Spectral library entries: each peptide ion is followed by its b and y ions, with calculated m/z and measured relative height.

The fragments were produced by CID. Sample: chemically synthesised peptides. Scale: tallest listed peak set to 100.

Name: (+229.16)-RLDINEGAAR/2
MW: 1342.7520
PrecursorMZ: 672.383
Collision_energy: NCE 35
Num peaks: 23
246.156 2 y(2)+
317.193 1 y(3)+
374.215 38 y(4)+
386.271 16 b(1)+
421.258 3 b(5)++
423.209 1 y(8)++
485.780 10 b(6)++
499.355 5 b(2)+
503.257 20 y(5)+
514.290 13 b(7)++
549.809 16 b(8)++
585.327 26 b(9)++
614.382 85 b(3)+
617.300 13 y(6)+
727.466 5 b(4)+
730.384 100 y(7)+
841.509 15 b(5)+
845.411 14 y(8)+
958.495 25 y(9)+
970.552 35 b(6)+
1027.573 3 b(7)+
1098.610 7 b(8)+
1169.648 24 b(9)+

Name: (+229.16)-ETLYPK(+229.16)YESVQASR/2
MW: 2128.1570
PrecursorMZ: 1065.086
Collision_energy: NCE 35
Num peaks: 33
359.213 9 b(1)+
460.260 18 b(2)+
461.247 3 y(4)+
560.315 2 y(5)+
573.345 31 b(3)+
647.347 20 y(6)+
648.859 4 y(9)++
677.395 1 b(7)++
697.385 20 y(10)++
736.408 42 b(4)+
741.916 4 b(8)++
776.390 6 y(7)+
778.917 16 y(11)++
785.432 1 b(9)++
834.966 9 b(10)++
885.983 45 y(13)++
898.995 10 b(11)++
934.514 13 b(12)++
939.453 10 y(8)+
978.030 6 b(13)++
1190.719 5 b(6)+
1296.711 4 y(9)+
1353.782 4 b(7)+
1393.764 100 y(10)+
1482.824 19 b(8)+
1556.827 32 y(11)+
1569.856 2 b(9)+
1668.925 4 b(10)+
1669.911 10 y(12)+
1770.959 10 y(13)+
1796.984 4 b(11)+
1868.021 2 b(12)+
1955.053 9 b(13)+

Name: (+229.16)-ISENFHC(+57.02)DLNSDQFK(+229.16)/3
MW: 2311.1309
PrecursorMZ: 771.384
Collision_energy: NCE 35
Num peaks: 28
343.254 8 b(1)+
376.276 21 y(1)+
430.286 2 b(2)+
479.253 17 b(6)++
523.344 26 y(2)+
559.329 27 b(3)+
616.782 100 b(8)++
651.403 49 y(3)+
673.372 53 b(4)+
678.327 4 y(9)++
730.346 59 b(10)++
746.856 14 y(10)++
820.440 43 b(5)+
831.375 51 b(12)++
853.462 32 y(5)+
877.412 5 y(12)++
895.404 26 b(13)++
941.933 1 y(13)++
957.499 21 b(6)+
967.505 34 y(6)+
968.938 26 b(14)++
985.449 5 y(14)++
1080.589 14 y(7)+
1117.530 2 b(7)+
1195.616 11 y(8)+
1232.557 3 b(8)+
1345.641 2 b(9)+
1355.646 9 y(9)+

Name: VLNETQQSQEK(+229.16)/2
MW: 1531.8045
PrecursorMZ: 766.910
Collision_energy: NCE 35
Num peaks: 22
327.203 9 b(3)+
376.276 43 y(1)+
456.245 11 b(4)+
488.767 2 y(6)++
505.318 51 y(2)+
539.291 16 y(7)++
557.293 13 b(5)+
603.812 3 y(8)++
633.377 42 y(3)+
660.833 65 y(9)++
685.352 21 b(6)+
717.375 5 y(10)++
720.409 100 y(4)+
813.410 30 b(7)+
848.468 66 y(5)+
900.442 12 b(8)+
976.526 49 y(6)+
1028.501 17 b(9)+
1077.574 41 y(7)+
1157.543 25 b(10)+
1206.616 10 y(8)+
1320.659 4 y(9)+

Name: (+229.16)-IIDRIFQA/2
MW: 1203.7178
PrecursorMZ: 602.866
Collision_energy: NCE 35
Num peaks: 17
218.114 2 y(2)+
343.254 23 b(1)+
364.237 15 b(4)++
365.182 7 y(3)+
420.779 5 b(5)++
431.743 2 y(7)++
456.338 15 b(2)+
478.266 2 y(4)+
494.313 18 b(6)++
558.342 100 b(7)++
571.365 77 b(3)+
634.367 58 y(5)+
727.466 3 b(4)+
749.394 8 y(6)+
840.550 2 b(5)+
862.478 38 y(7)+
987.619 6 b(6)+

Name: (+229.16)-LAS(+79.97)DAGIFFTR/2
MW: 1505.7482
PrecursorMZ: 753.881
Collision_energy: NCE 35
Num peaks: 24
276.167 2 y(2)+
342.197 2 y(5)++
343.254 16 b(1)+
406.227 2 y(7)++
414.291 12 b(2)+
423.235 7 y(3)+
463.740 5 y(8)++
547.239 4 y(9)++
570.303 27 y(4)+
581.290 5 b(3)+
582.758 3 y(10)++
683.388 16 y(5)+
696.317 91 b(4)+
740.409 18 y(6)+
767.354 5 b(5)+
811.446 100 y(7)+
824.375 7 b(6)+
926.473 39 y(8)+
937.459 19 b(7)+
1084.528 7 b(8)+
1093.471 5 y(9)+
1164.509 5 y(10)+
1231.596 3 b(9)+
1332.644 4 b(10)+

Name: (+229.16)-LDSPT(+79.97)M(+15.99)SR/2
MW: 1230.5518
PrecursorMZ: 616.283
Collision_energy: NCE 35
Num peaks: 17
175.119 2 y(1)+
262.151 5 y(2)+
343.254 5 b(1)+
344.130 2 y(5)++
387.646 2 y(6)++
409.186 33 y(3)+
445.160 3 y(7)++
458.281 100 b(2)+
545.313 17 b(3)+
590.200 12 y(4)+
642.366 3 b(4)+
687.253 8 y(5)+
774.285 37 y(6)+
823.380 7 b(5)+
889.312 5 y(7)+
970.415 2 b(6)+
1057.447 3 b(7)+

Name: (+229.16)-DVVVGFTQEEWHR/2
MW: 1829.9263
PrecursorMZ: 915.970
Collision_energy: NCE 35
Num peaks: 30
312.178 2 y(2)+
345.197 63 b(1)+
442.704 24 y(6)++
444.266 65 b(2)+
498.257 26 y(3)+
543.334 79 b(3)+
566.762 9 y(8)++
595.273 2 y(9)++
627.300 30 y(4)+
642.402 62 b(4)+
644.807 12 y(10)++
694.341 2 y(11)++
699.424 37 b(5)+
743.875 6 y(12)++
756.342 11 y(5)+
828.915 29 b(12)++
846.492 26 b(6)+
884.401 75 y(6)+
947.540 8 b(7)+
985.449 27 y(7)+
1075.599 8 b(8)+
1132.517 27 y(8)+
1189.538 100 y(9)+
1204.641 29 b(9)+
1288.607 58 y(10)+
1333.684 33 b(10)+
1387.675 40 y(11)+
1486.744 34 y(12)+
1519.763 15 b(11)+
1656.822 36 b(12)+

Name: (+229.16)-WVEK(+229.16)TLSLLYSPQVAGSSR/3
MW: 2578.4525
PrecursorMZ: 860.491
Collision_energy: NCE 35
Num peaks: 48
349.183 2 y(3)+
401.214 2 y(8)++
406.204 2 y(4)+
416.250 6 b(1)+
444.730 1 y(9)++
477.242 6 y(5)+
501.313 6 b(4)++
515.318 4 b(2)+
551.837 12 b(5)++
576.310 4 y(6)+
582.804 1 y(11)++
608.379 22 b(6)++
639.346 1 y(12)++
644.361 8 b(3)+
651.895 29 b(7)++
682.862 2 y(13)++
704.369 5 y(7)+
708.437 46 b(8)++
739.404 4 y(14)++
764.979 100 b(9)++
789.928 4 y(15)++
801.421 48 y(8)+
846.510 32 b(10)++
888.453 34 y(9)+
890.026 32 b(11)++
938.553 3 b(12)++
968.557 11 y(16)++
1001.618 4 b(4)+
1002.582 10 b(13)++
1033.078 10 y(17)++
1051.517 49 y(10)+
1082.612 18 y(18)++
1087.635 6 b(15)++
1102.666 5 b(5)+
1116.146 2 b(16)++
1159.662 2 b(17)++
1164.601 19 y(11)+
1203.178 11 b(18)++
1215.750 2 b(6)+
1277.685 9 y(12)+
1302.782 2 b(7)+
1364.717 15 y(13)+
1415.866 2 b(8)+
1477.801 3 y(14)+
1528.950 2 b(9)+
1578.849 2 y(15)+
1692.014 1 b(10)+
1779.046 2 b(11)+

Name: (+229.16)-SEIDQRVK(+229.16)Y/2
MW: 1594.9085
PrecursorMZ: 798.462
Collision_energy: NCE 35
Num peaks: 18
317.202 2 b(1)+
446.245 9 b(2)+
461.787 22 y(5)++
479.761 2 b(6)++
529.296 1 b(7)++
539.339 5 y(2)+
559.329 5 b(3)+
575.843 8 y(7)++
638.407 7 y(3)+
640.364 2 y(8)++
674.356 100 b(4)+
707.925 15 b(8)++
922.567 91 y(5)+
958.516 4 b(6)+
1037.594 4 y(6)+
1057.584 2 b(7)+
1150.678 5 y(7)+
1279.721 2 y(8)+

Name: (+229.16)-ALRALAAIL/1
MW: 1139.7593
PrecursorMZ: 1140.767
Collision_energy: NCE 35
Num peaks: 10
414.291 10 b(2)+
570.393 20 b(3)+
571.381 1 y(6)+
641.430 9 b(4)+
727.482 7 y(7)+
754.514 10 b(5)+
825.551 17 b(6)+
840.567 10 y(8)+
896.588 66 b(7)+
1009.672 100 b(8)+

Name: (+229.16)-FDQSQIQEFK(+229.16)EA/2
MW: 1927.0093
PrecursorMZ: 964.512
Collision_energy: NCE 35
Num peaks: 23
377.239 8 b(1)+
490.766 2 y(6)++
492.266 58 b(2)+
576.355 15 y(3)+
620.324 8 b(3)+
654.854 1 y(9)++
707.356 9 b(4)+
723.424 31 y(4)+
776.396 1 y(11)++
835.415 34 b(5)+
852.466 20 y(5)+
855.467 55 b(10)++
919.988 100 b(11)++
948.499 23 b(6)+
980.525 20 y(6)+
1076.557 18 b(7)+
1093.609 19 y(7)+
1205.600 27 b(8)+
1221.668 9 y(8)+
1308.700 14 y(9)+
1352.668 8 b(9)+
1436.758 34 y(10)+
1551.785 12 y(11)+

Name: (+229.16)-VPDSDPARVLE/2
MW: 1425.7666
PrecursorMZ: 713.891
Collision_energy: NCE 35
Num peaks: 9
329.239 22 b(1)+
534.288 4 b(8)++
541.318 25 b(3)+
583.822 2 b(9)++
640.364 5 b(10)++
684.404 100 y(6)+
743.377 88 b(5)+
886.463 21 y(8)+
1098.543 32 y(10)+

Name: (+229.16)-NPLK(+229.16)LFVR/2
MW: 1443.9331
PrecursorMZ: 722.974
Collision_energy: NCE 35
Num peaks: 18
274.187 2 y(2)+
344.213 43 b(1)+
421.256 3 y(3)+
441.266 2 b(2)+
456.308 6 b(4)++
512.850 10 b(5)++
534.340 10 y(4)+
551.371 41 y(7)++
554.350 6 b(3)+
586.384 47 b(6)++
635.918 48 b(7)++
891.598 6 y(5)+
911.608 11 b(4)+
1004.682 4 y(6)+
1024.692 8 b(5)+
1101.735 100 y(7)+
1171.760 9 b(6)+
1270.829 32 b(7)+